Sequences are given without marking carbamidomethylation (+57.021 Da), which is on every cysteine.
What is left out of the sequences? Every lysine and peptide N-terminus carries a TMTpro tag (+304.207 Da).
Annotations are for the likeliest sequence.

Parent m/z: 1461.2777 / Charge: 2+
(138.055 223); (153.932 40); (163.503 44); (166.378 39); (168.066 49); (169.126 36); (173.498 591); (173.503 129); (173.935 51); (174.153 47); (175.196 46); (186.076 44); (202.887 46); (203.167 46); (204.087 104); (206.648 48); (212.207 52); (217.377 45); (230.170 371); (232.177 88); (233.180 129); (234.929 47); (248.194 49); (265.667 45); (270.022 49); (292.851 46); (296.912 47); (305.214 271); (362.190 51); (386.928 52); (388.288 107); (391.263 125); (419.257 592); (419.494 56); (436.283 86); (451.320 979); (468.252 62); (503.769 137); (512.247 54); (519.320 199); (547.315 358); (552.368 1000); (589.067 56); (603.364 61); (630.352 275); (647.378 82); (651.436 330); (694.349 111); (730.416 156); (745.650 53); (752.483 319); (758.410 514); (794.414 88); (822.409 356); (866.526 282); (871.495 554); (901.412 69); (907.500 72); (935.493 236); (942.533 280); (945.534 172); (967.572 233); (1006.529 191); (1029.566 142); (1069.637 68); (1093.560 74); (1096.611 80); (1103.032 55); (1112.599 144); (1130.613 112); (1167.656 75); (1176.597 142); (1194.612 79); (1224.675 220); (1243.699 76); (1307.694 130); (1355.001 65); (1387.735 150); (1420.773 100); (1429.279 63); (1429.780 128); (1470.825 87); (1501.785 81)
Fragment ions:
intact tag: 305.214
a1: 391.263
b1: 419.257
y1: 451.320
a2: 519.320
b2: 547.315
y2: 552.368
b3-CH4SO: 630.352
y3: 651.436
b3: 694.349
y4: 752.483
b4-CH4SO: 758.410
a4: 794.414
b4: 822.409
y5: 866.526
b5-CH4SO: 871.495
a5: 907.500
b5: 935.493
b6-CH4SO: 942.533
y6: 967.572
b6: 1006.529
b7-CH4SO: 1029.566
b7: 1093.560
y7: 1096.611
b8-CH4SO: 1130.613
y8: 1167.656
b8-H2O: 1176.597
b8: 1194.612
y9: 1224.675
b9-CH4SO: 1243.699
b9: 1307.694
y10: 1387.735
b10: 1420.773
parent-CH4SO 2+: 1429.279
parent-CH4SO 2+ isotope: 1429.780
b11-CH4SO: 1470.825
y11: 1501.785
Plausible peptides:
#1 NQM[Oxidation]QIASTLLNYGAETNTVTK [very high, 99%]
Mods: oxidation on M3
Molecular formula: C113[13C]14H211N29[15N]4O42S
Precursor mass error: -1.8 ppm
Explained intensity: 69%
Cleavages seen: 20 of 20
Neutral mass: 2920.541 Da

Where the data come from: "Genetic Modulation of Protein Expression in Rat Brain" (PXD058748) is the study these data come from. Organism(s): Rattus norvegicus. Experimental condition: material: whole brain. The proteins underwent trypsin digestion. The peptide ions were fragmented by HCD; the mass spectrometer was Orbitrap Fusion.